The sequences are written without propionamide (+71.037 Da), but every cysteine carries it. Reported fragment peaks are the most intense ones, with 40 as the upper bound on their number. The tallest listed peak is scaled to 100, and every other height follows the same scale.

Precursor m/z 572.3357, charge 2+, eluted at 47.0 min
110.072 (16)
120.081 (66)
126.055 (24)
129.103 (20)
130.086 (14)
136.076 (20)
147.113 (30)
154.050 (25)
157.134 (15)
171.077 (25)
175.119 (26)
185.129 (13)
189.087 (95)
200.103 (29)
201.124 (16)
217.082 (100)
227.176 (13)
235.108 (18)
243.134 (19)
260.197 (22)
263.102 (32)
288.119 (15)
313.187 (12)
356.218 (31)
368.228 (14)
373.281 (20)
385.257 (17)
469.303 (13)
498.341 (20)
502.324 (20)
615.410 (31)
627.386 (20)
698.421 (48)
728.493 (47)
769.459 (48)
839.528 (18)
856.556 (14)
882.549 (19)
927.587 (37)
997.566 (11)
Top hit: SEAQLLELLK (confident, 99%)
Modified residues: none | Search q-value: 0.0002 | Residues whose order the peaks leave open: S1-E2
Labelled peaks: y1 = 147.113; y2 = 260.197; y3 = 373.281; y4 = 502.324; y5 = 615.410; y6 = 728.493; y7 = 856.556; y8 = 927.587; b2 = 217.082; b3 = 288.119; b9 = 997.566; y1-H2O = 129.103; y1-NH3 = 130.086; y7-NH3 = 839.528; a2 = 189.087; internal-AQ = 200.103; internal-LL = 227.176; internal-LE = 243.134; internal-AQL = 313.187; internal-LLE = 356.218; internal-LLEL = 469.303

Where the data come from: Protease: trypsin. For these measurements the instrument was Q Exactive.